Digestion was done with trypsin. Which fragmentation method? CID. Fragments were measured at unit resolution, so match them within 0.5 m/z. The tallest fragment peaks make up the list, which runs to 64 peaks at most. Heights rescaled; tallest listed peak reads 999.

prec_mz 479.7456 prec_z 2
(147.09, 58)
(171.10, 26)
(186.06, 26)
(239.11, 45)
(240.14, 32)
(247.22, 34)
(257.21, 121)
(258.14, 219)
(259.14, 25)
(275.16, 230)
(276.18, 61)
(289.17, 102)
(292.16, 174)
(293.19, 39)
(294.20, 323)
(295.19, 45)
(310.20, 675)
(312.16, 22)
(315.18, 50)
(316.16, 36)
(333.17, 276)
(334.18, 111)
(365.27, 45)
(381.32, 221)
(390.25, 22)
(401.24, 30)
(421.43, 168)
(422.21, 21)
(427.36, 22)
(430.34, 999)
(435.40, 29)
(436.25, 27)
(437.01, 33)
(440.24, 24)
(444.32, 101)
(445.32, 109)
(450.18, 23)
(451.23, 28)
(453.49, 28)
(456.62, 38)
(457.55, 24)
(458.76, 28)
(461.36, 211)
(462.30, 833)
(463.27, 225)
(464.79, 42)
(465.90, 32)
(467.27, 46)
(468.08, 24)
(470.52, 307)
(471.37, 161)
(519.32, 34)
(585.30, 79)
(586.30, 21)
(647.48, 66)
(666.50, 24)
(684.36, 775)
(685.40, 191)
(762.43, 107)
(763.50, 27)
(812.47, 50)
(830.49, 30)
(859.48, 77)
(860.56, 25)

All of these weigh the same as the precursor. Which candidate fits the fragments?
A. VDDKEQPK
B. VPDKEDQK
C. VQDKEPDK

VPDKEDQK (B).

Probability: 0.99
Fragment annotation: 147.09 [y1+] | 257.21 [y2-H2O+] | 258.14 [y2-NH3+] | 275.16 [y2+] | 294.20 [b3-H2O+] | 312.16 [b3+] | 390.25 [y3+] | 421.43 [y7-H2O++] | 430.34 [y7++] | 440.24 [b4+] | 470.52 [parent-H2O++] | 519.32 [y4+] | 647.48 [y5+] | 684.36 [b6+] | 685.40 [b6+ isotope] | 762.43 [y6+] | 763.50 [y6+ isotope] | 812.47 [b7+] | 859.48 [y7+] | 860.56 [y7+ isotope]